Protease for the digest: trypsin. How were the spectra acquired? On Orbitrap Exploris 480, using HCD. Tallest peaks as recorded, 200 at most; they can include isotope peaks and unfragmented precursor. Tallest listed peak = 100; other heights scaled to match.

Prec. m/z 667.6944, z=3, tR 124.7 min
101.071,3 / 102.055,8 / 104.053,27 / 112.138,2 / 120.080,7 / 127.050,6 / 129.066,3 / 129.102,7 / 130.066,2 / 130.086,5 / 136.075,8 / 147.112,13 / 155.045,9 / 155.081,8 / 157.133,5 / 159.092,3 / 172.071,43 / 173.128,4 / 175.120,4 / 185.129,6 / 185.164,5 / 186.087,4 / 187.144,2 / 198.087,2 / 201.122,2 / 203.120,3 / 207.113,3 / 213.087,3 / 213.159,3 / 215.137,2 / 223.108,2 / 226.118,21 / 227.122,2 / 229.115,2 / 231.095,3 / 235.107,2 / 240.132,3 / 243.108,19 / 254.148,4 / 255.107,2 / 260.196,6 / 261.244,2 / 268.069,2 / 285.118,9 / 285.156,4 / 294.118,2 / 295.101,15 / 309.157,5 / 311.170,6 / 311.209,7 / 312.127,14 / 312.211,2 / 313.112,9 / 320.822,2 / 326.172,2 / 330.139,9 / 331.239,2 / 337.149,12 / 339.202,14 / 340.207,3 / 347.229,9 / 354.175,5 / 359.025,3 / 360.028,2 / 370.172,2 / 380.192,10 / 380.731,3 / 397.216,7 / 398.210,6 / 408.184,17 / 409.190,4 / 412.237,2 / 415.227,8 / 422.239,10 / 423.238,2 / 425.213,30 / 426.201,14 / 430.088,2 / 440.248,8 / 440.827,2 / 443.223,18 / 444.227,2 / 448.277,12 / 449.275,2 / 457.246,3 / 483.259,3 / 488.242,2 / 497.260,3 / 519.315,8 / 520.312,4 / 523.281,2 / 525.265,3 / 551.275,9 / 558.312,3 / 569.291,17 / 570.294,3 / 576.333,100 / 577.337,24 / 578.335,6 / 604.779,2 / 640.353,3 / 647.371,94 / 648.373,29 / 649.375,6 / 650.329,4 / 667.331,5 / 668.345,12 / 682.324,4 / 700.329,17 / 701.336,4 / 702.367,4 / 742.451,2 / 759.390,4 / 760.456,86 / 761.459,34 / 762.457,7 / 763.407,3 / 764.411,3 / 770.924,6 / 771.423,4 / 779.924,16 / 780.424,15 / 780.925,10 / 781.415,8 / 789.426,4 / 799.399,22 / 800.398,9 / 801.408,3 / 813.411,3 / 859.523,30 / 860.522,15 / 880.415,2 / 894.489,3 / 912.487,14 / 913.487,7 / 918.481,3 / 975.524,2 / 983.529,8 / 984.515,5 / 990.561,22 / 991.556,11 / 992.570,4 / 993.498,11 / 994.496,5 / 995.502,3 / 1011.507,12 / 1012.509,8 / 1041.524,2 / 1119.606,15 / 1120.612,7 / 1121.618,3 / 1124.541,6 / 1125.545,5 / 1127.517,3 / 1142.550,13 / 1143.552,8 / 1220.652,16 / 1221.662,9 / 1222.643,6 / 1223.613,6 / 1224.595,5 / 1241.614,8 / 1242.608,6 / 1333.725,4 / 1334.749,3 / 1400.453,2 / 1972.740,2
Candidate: GNASLPGALTEMVLAGATSLK (confidence 0.99)
Modifications: none
Calculated monoisotopic mass: 2000.0612 Da
Precursor mass error: +0.1 ppm
Backbone bonds with an ion: 17 of 20
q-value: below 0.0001
Precursor neutral mass: 2000.061 Da
Order taken from the database: G1-N2, P6-A8
Peaks accounted for:
mz,ion
576.333,y6
647.371,y7
760.456,y8
172.071,b2
761.459,y8 iso1
859.523,y9
425.213,b5-H2O
648.373,y7 iso1
104.053,M immonium
577.337,y6 iso1
990.561,y10
226.118,internal PGA
243.108,b3
443.223,b5
569.291,internal PGALTE
1220.652,y12
779.924,y16++
860.522,y9 iso1
780.424,y16++ iso1
1119.606,y11
426.201,b5-NH3
339.202,internal LPGA
312.127,b4-H2O
147.112,y1
1142.550,b12
448.277,y4
1011.507,b11
993.498,b11-H2O
991.556,y10 iso1
780.925,y16++ iso2
1221.662,y12 iso1
330.139,b4
347.229,y3
313.112,b4-NH3
155.045,b2-NH3
102.055,E immonium
519.315,y5
415.227,a5
781.415,b9
1143.552,b12 iso1
1241.614,b13
1012.509,b11 iso1
440.248,internal PGALT
155.081,internal PG
762.457,y8 iso2
129.102,y1-H2O
1120.612,y11 iso1
770.924,y16-H2O++
185.129,internal AL
1124.541,b12-H2O
1242.608,b13 iso1
1223.613,b13-H2O
260.196,y2
649.375,y7 iso2
578.335,y6 iso2
994.496,b11-H2O iso1
185.164,internal VL-CO
1125.545,b12-H2O iso1
130.086,y1-NH3
157.133,internal AL-CO
1224.595,b13-NH3
771.423,y16-H2O++ iso1
650.329,b8-H2O
1333.725,y13
173.128,internal SL-CO
186.087,internal NA
213.159,internal VL
231.095,internal TE
380.731,y8++
1121.618,y11 iso2
213.087,internal TE-H2O
763.407,b9-H2O
570.294,internal PGALTE iso1
101.071,internal GA-CO
995.502,b11-H2O iso2
129.066,internal GA
340.207,internal LPGA iso1
444.227,b5 iso1
201.122,internal SL
742.451,y8-H2O
187.144,internal LT-CO
215.137,internal LT
227.122,internal PGA iso1